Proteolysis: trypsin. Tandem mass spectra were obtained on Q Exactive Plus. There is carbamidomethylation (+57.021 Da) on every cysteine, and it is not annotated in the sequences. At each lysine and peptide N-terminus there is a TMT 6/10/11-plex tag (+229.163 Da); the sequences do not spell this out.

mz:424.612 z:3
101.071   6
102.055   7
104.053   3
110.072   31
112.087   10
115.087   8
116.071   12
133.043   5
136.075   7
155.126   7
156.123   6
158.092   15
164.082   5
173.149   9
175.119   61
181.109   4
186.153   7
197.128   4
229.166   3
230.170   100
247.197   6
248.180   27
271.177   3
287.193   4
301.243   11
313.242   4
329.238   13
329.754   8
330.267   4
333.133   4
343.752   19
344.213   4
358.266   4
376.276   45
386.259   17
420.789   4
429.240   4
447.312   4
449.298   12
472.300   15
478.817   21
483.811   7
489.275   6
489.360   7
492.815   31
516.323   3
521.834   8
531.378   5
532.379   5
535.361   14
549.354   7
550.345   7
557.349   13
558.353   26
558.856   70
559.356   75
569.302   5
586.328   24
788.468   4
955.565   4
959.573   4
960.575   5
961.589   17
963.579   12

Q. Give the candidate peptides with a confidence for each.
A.
1) VKPGGSLR, probability 0.95

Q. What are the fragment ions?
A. 230.170 -> whole tag; 175.119 -> y1; 492.815 -> b6^2; 586.328 -> y6; 343.752 -> b2^2; 158.092 -> y1-NH3; 472.300 -> y7^2; 329.238 -> b1; 449.298 -> b5^2; 301.243 -> a1; 112.087 -> Imm-R-NH3; 549.354 -> b7^2; 483.811 -> b6-H2O^2; 489.275 -> y5; 569.302 -> y6-NH3; 420.789 -> b4^2; 271.177 -> y2-NH3

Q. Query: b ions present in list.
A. b1, b2, b4, b5, b6 and b7.